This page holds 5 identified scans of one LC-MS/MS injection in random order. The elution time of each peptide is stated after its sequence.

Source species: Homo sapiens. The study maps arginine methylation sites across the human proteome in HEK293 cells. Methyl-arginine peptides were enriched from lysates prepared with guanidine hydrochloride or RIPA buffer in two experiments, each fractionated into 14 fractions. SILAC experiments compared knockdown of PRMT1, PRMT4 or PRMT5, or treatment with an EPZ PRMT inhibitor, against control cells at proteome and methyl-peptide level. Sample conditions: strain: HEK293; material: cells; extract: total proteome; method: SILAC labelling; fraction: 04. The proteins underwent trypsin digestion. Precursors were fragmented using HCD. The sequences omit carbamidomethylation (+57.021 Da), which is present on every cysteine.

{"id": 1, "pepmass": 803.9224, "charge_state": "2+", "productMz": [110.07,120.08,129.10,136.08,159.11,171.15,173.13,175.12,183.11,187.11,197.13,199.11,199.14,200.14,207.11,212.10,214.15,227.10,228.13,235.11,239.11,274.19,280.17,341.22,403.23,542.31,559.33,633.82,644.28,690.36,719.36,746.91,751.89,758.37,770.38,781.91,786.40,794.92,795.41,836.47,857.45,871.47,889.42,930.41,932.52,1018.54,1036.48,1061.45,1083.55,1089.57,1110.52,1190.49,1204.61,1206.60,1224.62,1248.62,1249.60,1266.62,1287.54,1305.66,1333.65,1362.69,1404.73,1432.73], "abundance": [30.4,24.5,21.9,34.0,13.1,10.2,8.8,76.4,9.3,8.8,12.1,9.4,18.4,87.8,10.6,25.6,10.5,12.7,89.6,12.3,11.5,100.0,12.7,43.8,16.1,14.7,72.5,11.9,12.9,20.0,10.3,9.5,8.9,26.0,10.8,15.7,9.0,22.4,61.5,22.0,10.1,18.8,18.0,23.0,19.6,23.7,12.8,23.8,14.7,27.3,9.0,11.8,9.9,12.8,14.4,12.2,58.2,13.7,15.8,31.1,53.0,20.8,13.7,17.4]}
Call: NLICAFLTDREVR (almost certain)
Explained peaks:
imm F: 120.08
y1: 175.12
a2: 200.14
b2: 228.13
y2: 274.19
b3: 341.22
y3: 403.23
y4-NH3: 542.31
y4: 559.33
y10²⁺: 633.82
y11²⁺: 690.36
b6: 719.36
y12²⁺: 746.91
precursor-H2O²⁺: 794.92
precursor-NH3²⁺: 795.41
y7-NH3: 871.47
y8-NH3: 1018.54
y9-NH3: 1089.57
b10: 1204.61
y10-H2O: 1248.62
y10-NH3: 1249.60
y10: 1266.62
a11: 1305.66
b11: 1333.65
y11-NH3: 1362.69
a12: 1404.73
b12: 1432.73
Recorded at 59.9 min

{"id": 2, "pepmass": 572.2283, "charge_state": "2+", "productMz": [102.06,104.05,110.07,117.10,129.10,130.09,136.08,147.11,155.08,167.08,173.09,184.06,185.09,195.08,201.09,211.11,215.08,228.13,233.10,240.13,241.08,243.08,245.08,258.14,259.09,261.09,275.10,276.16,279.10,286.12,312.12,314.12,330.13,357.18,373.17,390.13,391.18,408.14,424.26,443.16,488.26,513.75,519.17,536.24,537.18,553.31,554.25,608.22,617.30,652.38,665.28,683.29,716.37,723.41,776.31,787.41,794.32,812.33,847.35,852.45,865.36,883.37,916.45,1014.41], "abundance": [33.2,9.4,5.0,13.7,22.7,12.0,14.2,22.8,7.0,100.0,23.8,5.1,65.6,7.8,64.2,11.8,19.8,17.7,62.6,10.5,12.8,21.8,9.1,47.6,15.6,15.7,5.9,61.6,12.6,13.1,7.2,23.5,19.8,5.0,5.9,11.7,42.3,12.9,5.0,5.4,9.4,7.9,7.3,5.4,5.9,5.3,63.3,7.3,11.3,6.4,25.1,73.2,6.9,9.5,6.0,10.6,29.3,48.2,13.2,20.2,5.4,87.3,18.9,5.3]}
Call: EMAEEYDEK (almost certain)
Explained peaks:
a1: 102.06
imm M: 104.05
y1-H2O: 129.10
y1-NH3: 130.09
imm Y: 136.08
y1: 147.11
int(AE-CO): 173.09
int(AE): 201.09
a2: 233.10
int(EE-H2O): 241.08
b2-H2O: 243.08
int(DE): 245.08
y2-H2O: 258.14
int(EE): 259.09
b2: 261.09
y2: 276.16
int(YD): 279.10
int(AEE-H2O): 312.12
b3-H2O: 314.12
int(AEE): 330.13
y3-H2O: 373.17
int(EYD-H2O): 390.13
y3: 391.18
int(EYD): 408.14
b4-H2O: 443.16
y4-H2O: 536.24
int(EEYD): 537.18
y4: 554.25
y5-H2O: 665.28
y5: 683.29
y6-H2O: 794.32
y6: 812.33
y7-H2O: 865.36
y7: 883.37
y8: 1014.41
Recorded at 15.3 min

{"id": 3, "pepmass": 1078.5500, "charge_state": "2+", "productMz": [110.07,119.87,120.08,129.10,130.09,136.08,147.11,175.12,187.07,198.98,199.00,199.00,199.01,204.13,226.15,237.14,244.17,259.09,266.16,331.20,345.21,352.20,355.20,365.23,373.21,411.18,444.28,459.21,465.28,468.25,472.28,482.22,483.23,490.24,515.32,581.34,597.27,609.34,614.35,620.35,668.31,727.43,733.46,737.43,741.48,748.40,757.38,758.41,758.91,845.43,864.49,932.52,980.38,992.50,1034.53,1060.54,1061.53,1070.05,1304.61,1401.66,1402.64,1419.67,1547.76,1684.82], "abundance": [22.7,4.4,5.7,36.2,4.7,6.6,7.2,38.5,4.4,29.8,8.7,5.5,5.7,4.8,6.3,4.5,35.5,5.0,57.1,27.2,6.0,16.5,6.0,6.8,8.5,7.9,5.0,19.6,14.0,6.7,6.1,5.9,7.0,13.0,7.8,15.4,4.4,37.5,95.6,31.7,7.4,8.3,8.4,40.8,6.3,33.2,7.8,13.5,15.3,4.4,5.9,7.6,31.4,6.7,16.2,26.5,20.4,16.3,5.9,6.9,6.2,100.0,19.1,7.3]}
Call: ASTLVHKPQSDFTNDALSPK (almost certain)
Explained peaks:
imm H: 110.07
imm F: 120.08
y1-H2O: 129.10
y1-NH3: 130.09
y1: 147.11
y2-H2O: 226.15
y2: 244.17
y3: 331.20
a4: 345.21
b4-H2O: 355.20
int(VHK): 365.23
b4: 373.21
y4: 444.28
b5: 472.28
y5: 515.32
a6: 581.34
b6: 609.34
b7: 737.43
y8: 845.43
y9: 992.50
precursor-NH3²⁺: 1070.05
y12-H2O: 1304.61
y13-H2O: 1401.66
y13-NH3: 1402.64
y13: 1419.67
y14: 1547.76
y15: 1684.82
Recorded at 33.0 min

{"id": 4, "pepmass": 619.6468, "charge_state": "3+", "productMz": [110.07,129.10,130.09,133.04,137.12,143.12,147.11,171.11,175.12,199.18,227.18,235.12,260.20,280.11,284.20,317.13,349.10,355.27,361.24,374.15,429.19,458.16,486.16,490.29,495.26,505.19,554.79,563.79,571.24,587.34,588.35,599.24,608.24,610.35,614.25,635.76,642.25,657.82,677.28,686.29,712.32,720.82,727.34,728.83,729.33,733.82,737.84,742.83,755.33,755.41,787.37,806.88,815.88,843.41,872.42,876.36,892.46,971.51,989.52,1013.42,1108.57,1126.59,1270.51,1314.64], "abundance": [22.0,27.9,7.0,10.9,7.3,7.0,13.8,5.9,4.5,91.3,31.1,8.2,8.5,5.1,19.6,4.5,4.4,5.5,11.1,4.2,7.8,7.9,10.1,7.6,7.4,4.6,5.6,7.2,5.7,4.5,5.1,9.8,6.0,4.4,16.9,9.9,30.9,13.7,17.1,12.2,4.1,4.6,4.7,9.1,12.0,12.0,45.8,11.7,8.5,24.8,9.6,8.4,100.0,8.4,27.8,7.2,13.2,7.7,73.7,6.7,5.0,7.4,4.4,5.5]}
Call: ILGVCGMHPHHQETLK (almost certain)
Explained peaks:
imm H: 110.07
y1-H2O: 129.10
y1-NH3: 130.09
imm C(cam): 133.04
int(LG-CO): 143.12
y1: 147.11
int(LG): 171.11
a2: 199.18
b2: 227.18
int(HP): 235.12
y2: 260.20
b3: 284.20
int(GVC): 317.13
int(CGM): 349.10
y3: 361.24
int(GVCG): 374.15
int(CGMH): 486.16
y4: 490.29
y8²⁺: 495.26
y9-H2O²⁺: 554.79
y9²⁺: 563.79
y11²⁺: 657.82
y12-H2O²⁺: 728.83
y12-NH3²⁺: 729.33
y12²⁺: 737.84
y6: 755.41
y13²⁺: 787.37
y14-H2O²⁺: 806.88
y14²⁺: 815.88
y15²⁺: 872.42
y7: 892.46
y8-H2O: 971.51
y8: 989.52
y9-H2O: 1108.57
y11: 1314.64
Recorded at 23.6 min

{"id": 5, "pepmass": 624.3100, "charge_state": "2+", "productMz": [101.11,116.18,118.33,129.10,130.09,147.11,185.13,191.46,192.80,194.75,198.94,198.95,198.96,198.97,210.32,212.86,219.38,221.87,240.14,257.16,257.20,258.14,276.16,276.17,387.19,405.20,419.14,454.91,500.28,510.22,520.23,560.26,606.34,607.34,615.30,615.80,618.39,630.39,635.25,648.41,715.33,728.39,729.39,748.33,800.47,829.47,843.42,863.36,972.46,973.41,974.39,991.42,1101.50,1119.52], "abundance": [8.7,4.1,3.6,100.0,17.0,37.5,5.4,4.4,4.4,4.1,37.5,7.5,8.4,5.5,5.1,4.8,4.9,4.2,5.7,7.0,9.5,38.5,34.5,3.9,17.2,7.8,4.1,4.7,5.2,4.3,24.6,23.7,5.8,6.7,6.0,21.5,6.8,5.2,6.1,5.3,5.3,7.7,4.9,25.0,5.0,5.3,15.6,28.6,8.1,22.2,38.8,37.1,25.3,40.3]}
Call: KKQDLDDEEK (almost certain)
Explained peaks:
a1: 101.11
y1-H2O: 129.10
y1-NH3: 130.09
y1: 147.11
int(KQ): 257.16
b2: 257.20
y2-H2O: 258.14
y2: 276.16
y3-H2O: 387.19
y3: 405.20
b4: 500.28
y4: 520.23
y9²⁺: 560.26
precursor-H2O²⁺: 615.30
precursor-NH3²⁺: 615.80
y5: 635.25
b6: 728.39
y6: 748.33
b7: 843.42
y7: 863.36
b8: 972.46
y8-H2O: 973.41
y8-NH3: 974.39
y8: 991.42
b9: 1101.50
y9: 1119.52
Recorded at 2.9 min